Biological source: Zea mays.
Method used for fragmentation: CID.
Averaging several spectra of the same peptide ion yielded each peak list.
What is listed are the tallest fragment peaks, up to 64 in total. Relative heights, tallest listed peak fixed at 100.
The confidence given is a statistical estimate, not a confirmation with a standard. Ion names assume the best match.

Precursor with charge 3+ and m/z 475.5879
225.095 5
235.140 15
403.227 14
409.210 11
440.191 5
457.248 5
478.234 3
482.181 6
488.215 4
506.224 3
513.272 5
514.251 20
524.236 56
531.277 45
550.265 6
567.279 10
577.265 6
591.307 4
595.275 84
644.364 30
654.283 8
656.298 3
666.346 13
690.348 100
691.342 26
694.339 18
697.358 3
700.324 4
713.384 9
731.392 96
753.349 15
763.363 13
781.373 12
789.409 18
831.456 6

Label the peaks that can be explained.
403.227 is y(3), 531.277 is y(4), 644.364 is y(5), 731.392 is y(6), 225.095 is b(2), 409.210 is b(4), 524.236 is b(5), 595.275 is b(6), 694.339 is b(7), 781.373 is b(8), 513.272 is y(4)-H2O, 514.251 is y(4)-NH3, 713.384 is y(6)-H2O, 506.224 is b(5)-H2O, 577.265 is b(6)-H2O, 763.363 is b(8)-H2O, 567.279 is b(11)-H2O^2, 666.346 is a(7)

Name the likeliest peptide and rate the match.
HSALDAVSLQEVR
Estimated confidence: 99%

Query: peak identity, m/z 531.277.
The ion at m/z 531.277 is y(4), corresponding to the last 4 residues (QEVR), charge 1+.

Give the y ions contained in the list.
y3, y4, y5 and y6.